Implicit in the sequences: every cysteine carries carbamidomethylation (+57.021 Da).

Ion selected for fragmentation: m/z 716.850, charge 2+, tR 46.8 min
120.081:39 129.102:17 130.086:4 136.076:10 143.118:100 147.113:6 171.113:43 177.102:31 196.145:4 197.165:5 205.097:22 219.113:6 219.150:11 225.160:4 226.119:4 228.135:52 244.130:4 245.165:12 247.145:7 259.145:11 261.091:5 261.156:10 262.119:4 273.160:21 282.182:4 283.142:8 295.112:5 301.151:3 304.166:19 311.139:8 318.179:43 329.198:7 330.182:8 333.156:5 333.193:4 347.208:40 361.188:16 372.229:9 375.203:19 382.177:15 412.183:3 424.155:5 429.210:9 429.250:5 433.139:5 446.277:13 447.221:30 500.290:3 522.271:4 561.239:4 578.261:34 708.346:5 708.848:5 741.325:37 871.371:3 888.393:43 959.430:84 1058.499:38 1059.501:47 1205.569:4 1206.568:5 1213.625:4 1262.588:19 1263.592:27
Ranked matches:
1. GIGFVAFYMEGNK - 99%
PTMs: none | Elemental formula: C67H97N15O18S | Backbone bonds with an ion: 11 of 12 | Stretches of unproven order: G1-I2
Labelled peaks: 147.113 y1, 261.156 y2, 318.179 y3, 447.221 y4, 578.261 y5, 741.325 y6, 888.393 y7, 959.430 y8, 1058.499 y9, 1205.569 y10, 1262.588 y11, 171.113 b2, 228.135 b3, 375.203 b4, 129.102 y1-18, 130.086 y1-17, 244.130 y2-17, 301.151 y3-17, 429.210 y4-18, 561.239 y5-17, 871.371 y7-17, 143.118 a2, 347.208 a4, 177.102 GF-28 internal, 205.097 GF internal, 219.113 AF internal, 219.150 FV-28 internal, 247.145 FV internal, 261.091 ME internal, 283.142 FY-28 internal, 295.112 YM internal, 304.166 GFV internal, 311.139 FY internal, 382.177 AFY internal, 424.155 YME internal, 120.081 F immonium, 136.076 Y immonium, 1059.501 y9 13C, 1206.568 y10 13C, 1263.592 y11 13C

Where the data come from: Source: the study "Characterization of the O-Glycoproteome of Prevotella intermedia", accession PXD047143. Taxonomy: Prevotella intermedia ATCC 25611 = DSM 20706. Sample details: strain: ATCC 25611. Proteins were digested with trypsin. The data come from Orbitrap Fusion Lumos.